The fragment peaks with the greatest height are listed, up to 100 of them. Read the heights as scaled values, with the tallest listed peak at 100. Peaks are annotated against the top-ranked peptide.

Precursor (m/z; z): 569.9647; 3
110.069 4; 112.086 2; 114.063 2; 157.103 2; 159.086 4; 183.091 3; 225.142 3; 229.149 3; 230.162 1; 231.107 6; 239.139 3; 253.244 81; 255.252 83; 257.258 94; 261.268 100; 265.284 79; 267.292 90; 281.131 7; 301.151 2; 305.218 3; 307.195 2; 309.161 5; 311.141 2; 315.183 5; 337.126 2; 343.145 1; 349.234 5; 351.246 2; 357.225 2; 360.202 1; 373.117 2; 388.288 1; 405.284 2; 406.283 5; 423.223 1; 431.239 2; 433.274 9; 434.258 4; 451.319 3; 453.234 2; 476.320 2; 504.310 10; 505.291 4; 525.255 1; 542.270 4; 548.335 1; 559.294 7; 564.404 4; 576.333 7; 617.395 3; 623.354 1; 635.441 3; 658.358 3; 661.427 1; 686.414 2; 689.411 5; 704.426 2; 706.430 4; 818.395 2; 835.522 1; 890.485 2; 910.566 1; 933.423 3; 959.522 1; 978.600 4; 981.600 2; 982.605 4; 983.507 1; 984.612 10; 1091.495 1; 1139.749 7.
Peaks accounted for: y3 (360.202), y4 (431.239), y5 (559.294), y6 (658.358), y7 (818.395), y8 (933.423), y10 (1091.495), b1 (433.274), b2 (504.310), b3 (617.395), b4 (704.426), b6 (890.485), y5-NH3 (542.270), b4-H2O (686.414), a1 (405.284), a2 (476.320), imm. R-NH3 (112.086)
Rank 1: (tmtpro)-QALSADC(cam)VQANAR
Probability: 90%
Other candidates: none close
Modifications: a TMTpro tag on the N-terminus and carbamidomethylation on C7; Formula: C63[13C]7H119N21[15N]2O24S; Precursor mass error: +1.6 ppm; Backbone bonds with an ion: 10 of 12; Protein match: Tyrosine--tRNA ligase (Yars2, A0A8C2MSX7); Location: 125-137; Measured neutral mass: 1706.872 Da

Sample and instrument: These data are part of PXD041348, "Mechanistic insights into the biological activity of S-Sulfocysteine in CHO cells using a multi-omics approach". Biological source: Cricetulus griseus. Enzymatic digestion was performed using trypsin. Note that the instrument was timsTOF Pro.